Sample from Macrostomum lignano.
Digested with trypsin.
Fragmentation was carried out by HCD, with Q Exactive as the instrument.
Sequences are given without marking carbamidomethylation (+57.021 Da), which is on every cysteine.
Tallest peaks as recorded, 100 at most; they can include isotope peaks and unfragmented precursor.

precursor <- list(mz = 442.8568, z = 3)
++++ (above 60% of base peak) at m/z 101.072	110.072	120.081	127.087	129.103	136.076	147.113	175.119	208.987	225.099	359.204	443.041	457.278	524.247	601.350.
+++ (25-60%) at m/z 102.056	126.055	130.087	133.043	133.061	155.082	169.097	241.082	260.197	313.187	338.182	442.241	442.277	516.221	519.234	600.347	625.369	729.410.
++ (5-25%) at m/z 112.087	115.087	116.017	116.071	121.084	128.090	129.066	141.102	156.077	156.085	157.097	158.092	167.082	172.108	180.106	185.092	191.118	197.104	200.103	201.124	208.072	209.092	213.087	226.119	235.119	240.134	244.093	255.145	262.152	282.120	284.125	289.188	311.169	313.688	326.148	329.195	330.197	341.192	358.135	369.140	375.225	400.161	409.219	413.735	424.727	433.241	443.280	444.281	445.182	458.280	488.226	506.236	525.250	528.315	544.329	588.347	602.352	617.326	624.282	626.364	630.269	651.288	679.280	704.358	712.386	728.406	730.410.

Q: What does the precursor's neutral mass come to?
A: Take the m/z, subtract 1.00728, multiply what remains by 3, and you get 1325.549 Da.

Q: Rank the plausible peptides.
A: SGHYAYECPSR
Assignment confidence: high, 98%

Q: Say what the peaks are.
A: 359.204 (y3) | 110.072 (Imm-H) | 136.076 (Imm-Y) | 175.119 (y1) | 133.043 (Imm-C(cam)) | 519.234 (y4) | 516.221 (b5) | 102.056 (Imm-E) | 282.120 (b3) | 679.280 (b6) | 262.152 (y2) | 445.182 (b4) | 158.092 (y1-NH3) | 488.226 (a5) | 112.087 (Imm-R-NH3) | 180.106 (y3^2) | 630.269 (y5-H2O) | 341.192 (y3-H2O) | 651.288 (a6)
Probable co-eluting peptide: GPQGTLGPR, charge 2, m/z 441.74; its peaks: 155.082 (b2) | 329.195 (y3) | 442.277 (y4) | 600.347 (y6) | 728.406 (y7)